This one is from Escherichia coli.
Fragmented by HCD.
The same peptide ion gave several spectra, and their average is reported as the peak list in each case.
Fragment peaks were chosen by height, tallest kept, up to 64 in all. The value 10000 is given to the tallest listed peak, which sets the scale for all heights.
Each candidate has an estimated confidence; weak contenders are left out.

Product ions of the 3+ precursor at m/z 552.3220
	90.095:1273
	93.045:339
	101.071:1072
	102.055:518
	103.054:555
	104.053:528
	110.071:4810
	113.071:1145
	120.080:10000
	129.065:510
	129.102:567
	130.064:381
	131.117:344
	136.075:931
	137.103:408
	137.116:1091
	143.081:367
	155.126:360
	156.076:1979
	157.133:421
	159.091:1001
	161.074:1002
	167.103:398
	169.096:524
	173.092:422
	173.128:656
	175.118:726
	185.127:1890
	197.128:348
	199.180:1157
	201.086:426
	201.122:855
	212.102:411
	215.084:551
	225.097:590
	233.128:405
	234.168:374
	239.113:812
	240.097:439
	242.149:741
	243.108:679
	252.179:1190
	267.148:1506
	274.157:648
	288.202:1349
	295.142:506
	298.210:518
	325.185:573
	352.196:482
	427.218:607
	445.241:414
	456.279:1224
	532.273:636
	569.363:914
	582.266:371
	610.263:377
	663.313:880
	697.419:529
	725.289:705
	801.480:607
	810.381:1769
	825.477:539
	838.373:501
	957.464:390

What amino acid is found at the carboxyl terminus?
Arginine, R.

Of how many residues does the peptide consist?
A total of 14 residues.

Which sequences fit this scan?
LQTVLFQQQLGTLR[+10.0083]
Certainty: very high

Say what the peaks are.
- Imm-Q, 101.071
- Imm-F, 120.080
- y1, 185.127
- b2, 242.149
- y2, 298.210
- b3-H2O, 325.185
- y4, 456.279
- y5, 569.363
- y6, 697.419
- y7, 825.477

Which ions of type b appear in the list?
b2.

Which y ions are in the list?
y1, y2, y4, y5, y6 and y7.

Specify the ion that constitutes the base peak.
At m/z 120.080: Imm-F, corresponding to the immonium ion of phenylalanine.

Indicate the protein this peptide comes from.
Glycine--tRNA ligase beta subunit (glyS, P00961), residues 349 to 362.